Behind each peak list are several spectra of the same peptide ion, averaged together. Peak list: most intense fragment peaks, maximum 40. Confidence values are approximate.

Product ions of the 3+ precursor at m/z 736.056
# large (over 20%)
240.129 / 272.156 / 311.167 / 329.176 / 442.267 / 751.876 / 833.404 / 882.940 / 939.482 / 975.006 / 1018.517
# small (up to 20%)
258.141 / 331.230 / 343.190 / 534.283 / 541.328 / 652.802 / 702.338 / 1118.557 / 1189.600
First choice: AVSAIVYVVDAADRENMAIAK (confidence 0.99)
PTMs: none
Explained intensity: 96%
Residues the ladder does not order: A1-V2, A12-A18, I19-K21
Assignments: 240.129 [b3-H2O+], 258.141 [b3+], 272.156 [int SAI], 311.167 [b4-H2O+], 329.176 [b4+], 331.230 [y3+], 442.267 [b5+], 541.328 [b6+], 652.802 [y12++], 702.338 [y13++], 751.876 [y14++], 833.404 [y15++], 882.940 [y16++], 939.482 [y17++], 975.006 [y18++], 1018.517 [y19++], 1118.557 [y10+], 1189.600 [y11+]

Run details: The sample under study is from Zea mays. MS/MS fragmentation: CID.